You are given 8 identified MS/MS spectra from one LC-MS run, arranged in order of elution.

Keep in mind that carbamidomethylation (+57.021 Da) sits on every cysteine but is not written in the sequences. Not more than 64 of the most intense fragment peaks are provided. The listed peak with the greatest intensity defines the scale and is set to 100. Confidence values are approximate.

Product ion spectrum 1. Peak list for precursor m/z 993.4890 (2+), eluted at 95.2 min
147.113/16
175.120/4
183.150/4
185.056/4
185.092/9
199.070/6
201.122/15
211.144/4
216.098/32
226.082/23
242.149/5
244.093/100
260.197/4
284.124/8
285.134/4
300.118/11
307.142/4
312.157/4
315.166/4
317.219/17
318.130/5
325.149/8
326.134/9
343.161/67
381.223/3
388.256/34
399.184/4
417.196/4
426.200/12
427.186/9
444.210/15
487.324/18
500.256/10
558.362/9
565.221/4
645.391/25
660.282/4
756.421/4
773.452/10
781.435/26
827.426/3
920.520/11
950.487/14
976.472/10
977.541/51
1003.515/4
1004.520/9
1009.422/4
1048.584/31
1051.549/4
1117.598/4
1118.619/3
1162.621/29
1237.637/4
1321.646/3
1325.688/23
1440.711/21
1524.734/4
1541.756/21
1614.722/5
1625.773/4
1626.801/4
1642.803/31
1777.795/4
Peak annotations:
147.113 → y1
260.197 → y2
317.219 → y3
388.256 → y4
487.324 → y5
558.362 → y6
645.391 → y7
773.452 → y8
920.520 → y9
977.541 → y10
1048.584 → y11
1162.621 → y12
1325.688 → y13
1440.711 → y14
1541.756 → y15
1642.803 → y16
244.093 → b2
343.161 → b3
444.210 → b4
660.282 → b6
756.421 → y8-17
1524.734 → y15-17
1625.773 → y16-17
226.082 → b2-18
325.149 → b3-18
326.134 → b3-17
426.200 → b4-18
427.186 → b4-17
216.098 → a2
315.166 → a3
201.122 → VT internal
242.149 → AVA internal
300.118 → TTD-18 internal
318.130 → TTD internal
417.196 → VTTD internal
Assignment: NEVTTDYNAGFQSAVAGLK picked at isotope +1 (confidence 99%)
Monoisotopic mass: 1983.9538 Da
Explained intensity: 80%
Cleavages seen: 17 of 18
Species: Nematostella vectensis
Observed mass: 1984.963 Da (M+1 peak)
Residues whose order the peaks leave open: N1-E2

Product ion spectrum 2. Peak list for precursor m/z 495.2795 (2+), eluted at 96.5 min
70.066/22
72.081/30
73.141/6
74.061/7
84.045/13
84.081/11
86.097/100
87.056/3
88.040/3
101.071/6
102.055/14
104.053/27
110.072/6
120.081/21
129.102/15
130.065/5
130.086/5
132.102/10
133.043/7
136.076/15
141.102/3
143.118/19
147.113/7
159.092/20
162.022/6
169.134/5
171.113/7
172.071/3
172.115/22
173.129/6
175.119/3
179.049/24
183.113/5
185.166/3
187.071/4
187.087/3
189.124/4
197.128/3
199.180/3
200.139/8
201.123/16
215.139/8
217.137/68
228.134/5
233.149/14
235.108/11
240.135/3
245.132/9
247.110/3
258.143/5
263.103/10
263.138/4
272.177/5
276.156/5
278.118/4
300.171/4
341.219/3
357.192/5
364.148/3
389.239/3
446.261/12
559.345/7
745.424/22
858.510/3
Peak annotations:
147.113 → y1
276.156 → y2
389.239 → y3
446.261 → y4
559.345 → y5
745.424 → y6
858.510 → y7
245.132 → b2
129.102 → y1-18
130.086 → y1-17
258.143 → y2-18
217.137 → a2
143.118 → LG-28 internal
171.113 → LG internal
272.177 → IW-28 internal
300.171 → IW internal
357.192 → WLG internal
84.045 → immonium E-18
84.081 → immonium K-17
86.097 → immonium L/I
102.055 → immonium E
104.053 → immonium M
159.092 → immonium W
Assignment: MIWLGLEK (confidence 99%)
Monoisotopic mass: 988.5416 Da
Explained intensity: 54%
Cleavages seen: 7 of 7
Species: Nematostella vectensis
Observed mass: 988.544 Da
Residues whose order the peaks leave open: none

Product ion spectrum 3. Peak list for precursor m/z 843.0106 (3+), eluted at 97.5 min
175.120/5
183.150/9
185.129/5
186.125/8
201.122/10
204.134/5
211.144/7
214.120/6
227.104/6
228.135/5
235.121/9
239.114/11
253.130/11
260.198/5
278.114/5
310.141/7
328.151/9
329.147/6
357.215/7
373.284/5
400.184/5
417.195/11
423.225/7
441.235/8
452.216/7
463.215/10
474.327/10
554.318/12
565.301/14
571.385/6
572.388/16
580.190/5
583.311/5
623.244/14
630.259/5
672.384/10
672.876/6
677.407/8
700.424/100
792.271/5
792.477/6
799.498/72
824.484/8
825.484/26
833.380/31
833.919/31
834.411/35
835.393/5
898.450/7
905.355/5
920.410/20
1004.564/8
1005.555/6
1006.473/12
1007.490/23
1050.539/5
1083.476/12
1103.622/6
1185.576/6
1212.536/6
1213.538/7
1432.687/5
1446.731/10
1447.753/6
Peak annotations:
204.134 → y2
463.215 → y5
623.244 → y6
833.380 → y8
417.195 → y8^2
920.410 → y9
1083.476 → y10
1212.536 → y11
580.190 → b5
792.271 → b7
905.355 → b8
186.125 → y2-18
1213.538 → y11+i
Assignment: ATCSCPDICTFEYSPLCGSDGK picked at isotope +2 (confidence 90%)
Monoisotopic mass: 2524.0015 Da
Explained intensity: 18%
Cleavages seen: 10 of 21
Species: Nematostella vectensis
Observed mass: 2526.010 Da (M+2 peak)
Residues whose order the peaks leave open: A1-C5, P6-D7, C9-F11, P15-L16, G18-D20, G21-K22

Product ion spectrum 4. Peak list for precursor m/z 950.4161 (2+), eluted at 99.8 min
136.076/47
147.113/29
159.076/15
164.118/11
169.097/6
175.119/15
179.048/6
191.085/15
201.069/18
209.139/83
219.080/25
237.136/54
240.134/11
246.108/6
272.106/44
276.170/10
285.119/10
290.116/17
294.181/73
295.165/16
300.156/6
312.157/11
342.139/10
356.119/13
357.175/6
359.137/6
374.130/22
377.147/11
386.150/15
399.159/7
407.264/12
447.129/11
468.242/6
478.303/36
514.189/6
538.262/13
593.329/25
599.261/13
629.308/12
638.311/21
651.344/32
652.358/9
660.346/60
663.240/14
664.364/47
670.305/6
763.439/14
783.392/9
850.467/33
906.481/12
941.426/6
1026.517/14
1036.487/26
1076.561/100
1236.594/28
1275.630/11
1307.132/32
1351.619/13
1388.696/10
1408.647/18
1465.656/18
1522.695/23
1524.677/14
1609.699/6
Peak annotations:
147.113 → y1
294.181 → y2
407.264 → y3
478.303 → y4
593.329 → y5
664.364 → y6
763.439 → y7
850.467 → y8
1076.561 → y10
1236.594 → y11
1351.619 → y12
1408.647 → y13
1465.656 → y14
1522.695 → y15
1609.699 → y16
219.080 → b2
290.116 → b3
377.147 → b4
663.240 → b8
276.170 → y2-18
201.069 → b2-18
272.106 → b3-18
359.137 → b4-18
191.085 → a2
159.076 → SA internal
246.108 → SAS internal
300.156 → DAI internal
357.175 → VADA internal
Assignment: MSASGGGDCPESVADAIFK picked at isotope +1 (confidence 99%)
Monoisotopic mass: 1897.8186 Da
Explained intensity: 50%
Cleavages seen: 16 of 18
Species: Nematostella vectensis
Observed mass: 1898.818 Da (M+1 peak)
Residues whose order the peaks leave open: M1-S2, P10-E11

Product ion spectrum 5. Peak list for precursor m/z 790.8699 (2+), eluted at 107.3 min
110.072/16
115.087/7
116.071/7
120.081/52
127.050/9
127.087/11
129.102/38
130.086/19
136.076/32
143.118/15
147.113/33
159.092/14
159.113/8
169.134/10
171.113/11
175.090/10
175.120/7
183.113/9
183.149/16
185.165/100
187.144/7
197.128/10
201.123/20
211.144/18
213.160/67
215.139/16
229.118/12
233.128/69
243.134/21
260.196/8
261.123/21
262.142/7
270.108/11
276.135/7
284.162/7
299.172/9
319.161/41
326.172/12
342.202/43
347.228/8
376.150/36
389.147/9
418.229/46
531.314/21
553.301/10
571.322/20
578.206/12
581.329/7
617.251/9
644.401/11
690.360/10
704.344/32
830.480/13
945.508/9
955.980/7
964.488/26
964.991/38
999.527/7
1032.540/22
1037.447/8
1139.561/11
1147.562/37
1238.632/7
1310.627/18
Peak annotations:
147.113 → y1
262.142 → y2
319.161 → y3
418.229 → y4
531.314 → y5
644.401 → y6
830.480 → y7
945.508 → y8
1032.540 → y9
1147.562 → y10
1310.627 → y11
704.344 → y12^2
270.108 → b3
129.102 → y1-18
130.086 → y1-17
376.150 → DPY internal
389.147 → SDW internal
578.206 → PYDSD internal
136.076 → immonium Y
159.092 → immonium W
Assignment: GDPYDSDWLIVGDK picked at isotope +1 (confidence 99%)
Monoisotopic mass: 1578.7202 Da
Explained intensity: 36%
Cleavages seen: 12 of 13
Species: Nematostella vectensis
Observed mass: 1579.725 Da (M+1 peak)
Residues whose order the peaks leave open: G1-D2

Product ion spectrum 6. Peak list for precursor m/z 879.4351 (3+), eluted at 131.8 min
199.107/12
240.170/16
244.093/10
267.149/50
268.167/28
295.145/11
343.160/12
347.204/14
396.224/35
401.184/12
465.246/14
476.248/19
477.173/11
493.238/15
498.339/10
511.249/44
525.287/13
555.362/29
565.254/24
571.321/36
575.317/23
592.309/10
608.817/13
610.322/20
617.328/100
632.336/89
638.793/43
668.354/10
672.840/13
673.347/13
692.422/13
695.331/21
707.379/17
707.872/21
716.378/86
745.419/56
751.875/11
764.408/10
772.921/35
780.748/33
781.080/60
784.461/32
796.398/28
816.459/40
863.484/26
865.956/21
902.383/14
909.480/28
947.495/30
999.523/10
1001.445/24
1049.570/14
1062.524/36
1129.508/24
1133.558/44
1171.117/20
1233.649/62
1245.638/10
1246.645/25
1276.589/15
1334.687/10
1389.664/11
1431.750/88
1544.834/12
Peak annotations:
347.204 → y3
476.248 → y4
575.317 → y5
632.336 → y6
745.419 → y7
816.459 → y8
947.495 → y9
1062.524 → y10
1133.558 → y11
1246.645 → y12
902.383 → b7
1001.445 → b8
1129.508 → b9
565.254 → b9^2
1276.589 → b10
638.793 → b10^2
1389.664 → b11
695.331 → b11^2
751.875 → b12^2
465.246 → y9-18^2
Assignment: YICEHQAVQFLLADMAIGVETAR picked at isotope +1 (confidence 99%)
Monoisotopic mass: 2634.2934 Da
Explained intensity: 33%
Cleavages seen: 14 of 22
Species: Nematostella vectensis
Observed mass: 2635.283 Da (M+1 peak)
Residues whose order the peaks leave open: Y1-A7, T21-R23

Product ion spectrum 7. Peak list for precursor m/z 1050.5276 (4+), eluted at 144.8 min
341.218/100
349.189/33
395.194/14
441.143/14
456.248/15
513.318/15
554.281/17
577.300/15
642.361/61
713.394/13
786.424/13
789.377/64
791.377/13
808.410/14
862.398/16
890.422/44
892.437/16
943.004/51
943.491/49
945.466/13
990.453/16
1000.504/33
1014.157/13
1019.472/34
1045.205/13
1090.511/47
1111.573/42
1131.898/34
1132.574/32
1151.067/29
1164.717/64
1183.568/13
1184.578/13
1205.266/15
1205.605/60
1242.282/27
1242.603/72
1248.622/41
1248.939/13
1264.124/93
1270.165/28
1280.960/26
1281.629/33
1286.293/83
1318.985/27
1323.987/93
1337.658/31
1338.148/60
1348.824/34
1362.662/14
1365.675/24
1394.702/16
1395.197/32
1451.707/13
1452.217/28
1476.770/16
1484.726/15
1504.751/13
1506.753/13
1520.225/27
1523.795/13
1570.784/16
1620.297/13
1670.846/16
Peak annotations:
349.189 → y3
577.300 → y5
789.377 → y7
395.194 → y7^2
890.422 → y8
1019.472 → y9
1090.511 → y10
808.410 → y16^2
943.004 → y18^2
1000.504 → y19^2
1151.067 → y22^2
1264.124 → y24^2
1337.658 → y25^2
1451.707 → y27^2
1520.225 → y28^2
1131.898 → y32^3
1205.266 → y34^3
1286.293 → y36^3
1323.987 → y37^3
341.218 → b3
456.248 → b4
1523.795 → b14
1670.846 → b15
1504.751 → b28^2
1506.753 → b14-17
1205.605 → y34^3+i
1338.148 → y25^2+i
1452.217 → y27^2+i
Assignment: NLLDQGYGVVVHDIFPESVDDLRQLGAGVAETPDEVAMK picked at isotope +2 (confidence 99%)
Monoisotopic mass: 4196.0736 Da
Explained intensity: 55%
Cleavages seen: 20 of 38
Species: Nematostella vectensis
Observed mass: 4198.081 Da (M+2 peak)
Residues whose order the peaks leave open: N1-L2, G6-Y7, G8-V11, D13-I14, P16-E17, S18-D20, L22-R23, Q24-G28, P33-D34, E35-V36, A37-K39

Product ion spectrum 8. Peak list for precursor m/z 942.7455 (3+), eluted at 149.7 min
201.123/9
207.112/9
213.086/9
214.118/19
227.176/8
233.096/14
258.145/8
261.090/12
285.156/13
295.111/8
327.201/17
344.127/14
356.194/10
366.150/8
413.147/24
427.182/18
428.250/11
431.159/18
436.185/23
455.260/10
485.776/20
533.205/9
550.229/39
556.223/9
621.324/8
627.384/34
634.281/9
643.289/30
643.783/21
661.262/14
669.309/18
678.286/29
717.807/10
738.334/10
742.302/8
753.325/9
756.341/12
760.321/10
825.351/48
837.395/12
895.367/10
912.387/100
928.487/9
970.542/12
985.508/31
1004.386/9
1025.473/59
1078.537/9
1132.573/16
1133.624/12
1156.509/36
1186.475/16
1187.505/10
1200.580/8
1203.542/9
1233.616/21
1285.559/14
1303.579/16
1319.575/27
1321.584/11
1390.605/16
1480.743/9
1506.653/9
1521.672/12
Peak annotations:
436.185 → y3
550.229 → y4
678.286 → y5
825.351 → y6
912.387 → y7
1025.473 → y8
1156.509 → y9
1319.575 → y10
1390.605 → y11
1521.672 → y12
261.090 → b2
760.321 → b7
1004.386 → b9
1303.579 → b12
258.145 → y2-18
533.205 → y4-17
895.367 → y7-17
344.127 → b3-18
431.159 → b4-18
742.302 → b7-18
1285.559 → b12-18
233.096 → a2
201.123 → LS internal
213.086 → PD internal
295.111 → YM internal
366.150 → MAY internal
427.182 → PDVD internal
556.223 → PDVDE internal
669.309 → PDVDEL internal
Assignment: EMTSPDVDELSVMAYMLSFQNCEK picked at isotope +2 (confidence 99%)
Monoisotopic mass: 2823.2111 Da
Explained intensity: 56%
Cleavages seen: 13 of 23
Species: Nematostella vectensis
Observed mass: 2825.215 Da (M+2 peak)
Residues whose order the peaks leave open: E1-M2, T3-V7, D8-E9, L10-V12, C22-K24

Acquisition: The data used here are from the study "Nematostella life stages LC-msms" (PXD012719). The biological material was derived from Nematostella vectensis. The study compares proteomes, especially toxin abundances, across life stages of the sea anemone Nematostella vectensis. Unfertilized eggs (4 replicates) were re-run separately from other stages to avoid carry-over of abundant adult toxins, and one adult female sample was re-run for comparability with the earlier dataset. The sample was digested using trypsin. The instrument was Q Exactive, and the fragmentation method was HCD.